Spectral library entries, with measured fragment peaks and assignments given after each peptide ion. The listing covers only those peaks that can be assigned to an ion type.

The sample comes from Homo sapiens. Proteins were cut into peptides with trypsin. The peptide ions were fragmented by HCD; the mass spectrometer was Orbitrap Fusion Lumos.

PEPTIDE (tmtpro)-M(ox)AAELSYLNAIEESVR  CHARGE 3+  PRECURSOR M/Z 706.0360
136.076 814 Imm-Y
158.092 82 y1-NH3
175.119 179 y1
299.172 92 int. LNA
361.220 182 y3
452.250 198 b1
490.262 201 y4
523.288 439 b2
530.327 79 b3-CH4SO
594.324 362 b3
619.305 412 y5
659.369 194 b4-CH4SO
723.367 940 b4
732.389 446 y6
772.453 79 b5-CH4SO
803.426 337 y7
836.452 202 b5
859.484 108 b6-CH4SO
900.443 164 y8-NH3
905.472 555 b6-H2O
917.469 999 y8
923.484 302 b6
1013.526 106 y9-NH3
1030.552 425 y9
1068.535 127 b7-H2O
1086.545 85 b7
1193.614 240 y10
1280.648 185 y11
1281.651 186 y11 isotope
ID confidence: 0.99

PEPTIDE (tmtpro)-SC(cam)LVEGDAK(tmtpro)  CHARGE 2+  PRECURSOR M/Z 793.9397
305.214 215 intact tag
392.246 305 b1
451.320 440 y1
522.357 999 y2
552.277 352 b2
637.369 168 a3
665.361 547 b3
694.405 590 y4
736.435 139 a4
764.430 626 b4
784.934 172 precursor-H2O++
805.437 104 y5-H2O
823.448 573 y5
865.476 74 a5
893.472 698 b5
922.516 357 y6
950.492 110 b6
1035.599 146 y7
1065.520 969 b7
1136.558 338 b8
1195.631 201 y8
ID confidence: 0.99

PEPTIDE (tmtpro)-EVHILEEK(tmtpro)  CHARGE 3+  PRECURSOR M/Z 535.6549
110.071 393 Imm-H
199.180 35 int. IL-CO
215.139 25 int. LE-CO
227.175 19 int. IL
237.135 25 int. VH
243.134 24 int. LE
305.215 48 intact tag
335.696 999 b3++
392.238 162 b4++
406.263 28 a1
434.258 199 b1
448.780 45 b5++
451.321 198 y1
505.331 59 a2
513.302 44 b6++
533.326 731 b2
562.353 33 y2-H2O
580.363 214 y2
642.390 80 a3
670.385 386 b3
691.396 66 y3-H2O
709.406 339 y3
783.469 39 b4
822.490 417 y4
935.574 87 y5
ID confidence: 0.99

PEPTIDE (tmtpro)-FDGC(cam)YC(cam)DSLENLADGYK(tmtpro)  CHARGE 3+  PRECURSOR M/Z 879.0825
136.076 399 Imm-Y
226.082 100 int. EN-H2O
244.092 95 int. EN
276.065 141 int. C(cam)D
305.214 122 intact tag
345.086 199 int. C(cam)DS-H2O
357.177 138 int. LEN
363.097 139 int. C(cam)DS
451.320 999 y1
452.283 152 b1
567.310 272 b2
614.384 302 y2
624.332 137 b3
671.406 815 y3
784.363 730 b4
786.432 703 y4
857.470 742 y5
919.431 124 a5
947.426 911 b5
970.553 108 y6
1084.597 120 y7
1107.457 251 b6
1222.484 392 b7
1291.506 316 b8-H2O
1309.517 361 b8
1422.601 103 b9
1551.644 128 b10
1552.646 157 b10 isotope
ID confidence: 0.99

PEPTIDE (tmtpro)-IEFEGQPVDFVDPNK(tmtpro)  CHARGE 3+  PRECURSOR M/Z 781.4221
120.081 141 Imm-F
169.133 208 int. PV-CO
186.087 78 int. GQ
197.128 82 int. PV
305.215 107 intact tag
312.155 639 int. PVD
331.712 223 y3++
418.299 219 b1
451.321 284 y1
459.224 105 int. PVDF
547.342 283 b2
565.363 198 y2
662.416 999 y3
673.320 70 int. PVDFVD
694.410 282 b3
777.443 381 y4
823.453 298 b4
876.512 90 y5
880.474 174 b5
980.538 173 a6
1008.532 989 b6
ID confidence: 0.99

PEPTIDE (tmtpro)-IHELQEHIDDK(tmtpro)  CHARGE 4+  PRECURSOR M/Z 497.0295
110.071 999 Imm-H
267.109 92 int. HE
278.182 366 b2++
305.214 213 intact tag
342.704 364 b3++
390.304 186 a1
397.886 91 b7+++
399.246 185 b4++
418.299 795 b1
451.321 280 y1
463.275 211 b5++
466.262 101 y5++
508.251 72 int. HELQ
527.796 344 b6++
555.358 185 b2
566.347 247 y2
596.326 119 b7++
681.374 743 y3
684.400 116 b3
715.876 75 y9++
794.458 182 y4
797.484 103 b4
925.544 68 b5
1054.585 168 b6
ID confidence: 0.99